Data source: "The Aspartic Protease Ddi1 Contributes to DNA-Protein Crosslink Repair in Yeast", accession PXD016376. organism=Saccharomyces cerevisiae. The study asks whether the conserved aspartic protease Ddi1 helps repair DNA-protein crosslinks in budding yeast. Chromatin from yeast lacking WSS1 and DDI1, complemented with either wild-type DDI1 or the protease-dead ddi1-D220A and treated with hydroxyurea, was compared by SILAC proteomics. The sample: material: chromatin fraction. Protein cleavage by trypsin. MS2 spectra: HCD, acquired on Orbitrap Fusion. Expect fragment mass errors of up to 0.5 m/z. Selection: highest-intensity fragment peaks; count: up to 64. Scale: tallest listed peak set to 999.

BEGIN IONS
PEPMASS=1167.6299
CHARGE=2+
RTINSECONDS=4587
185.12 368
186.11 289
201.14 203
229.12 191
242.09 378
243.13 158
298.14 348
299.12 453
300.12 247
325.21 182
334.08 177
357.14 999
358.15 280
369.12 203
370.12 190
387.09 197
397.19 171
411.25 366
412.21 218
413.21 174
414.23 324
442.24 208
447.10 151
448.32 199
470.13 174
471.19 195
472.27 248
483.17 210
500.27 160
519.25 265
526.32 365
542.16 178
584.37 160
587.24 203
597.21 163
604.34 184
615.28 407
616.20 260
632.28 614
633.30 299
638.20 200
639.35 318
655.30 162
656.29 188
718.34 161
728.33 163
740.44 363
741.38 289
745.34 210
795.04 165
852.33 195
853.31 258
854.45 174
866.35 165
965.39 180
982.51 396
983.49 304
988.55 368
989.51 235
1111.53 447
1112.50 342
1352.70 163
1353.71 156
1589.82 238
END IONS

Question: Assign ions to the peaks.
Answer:
185.12 → y1+
242.09 → b2+
298.14 → y2+
357.14 → b3+
358.15 → b3+ iso1
411.25 → y3+
442.24 → a4+
470.13 → b4+
526.32 → y4+
584.37 → b5+
638.20 → b6-NH3+
639.35 → y5+
655.30 → b6+
740.44 → y6+
866.35 → b8-NH3+
965.39 → b9-NH3+
982.51 → y8+
983.49 → y8+ iso1
1111.53 → y9+
1112.50 → y9+ iso1
1352.70 → y12+
1353.71 → y12+ iso1

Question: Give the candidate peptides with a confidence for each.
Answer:
1. IQDINANNVGALEELTLDILR(+10), near certain

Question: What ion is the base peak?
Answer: That's b3+ at m/z 357.14, in other words the first 3 residues (IQD), charge 1+.

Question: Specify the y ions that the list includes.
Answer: y1, y2, y3, y4, y5, y6, y8, y9 and y12.

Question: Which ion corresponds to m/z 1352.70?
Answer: m/z 1352.70, ion y12+, the last 12 residues (GALEELTLDILR), charge 1+.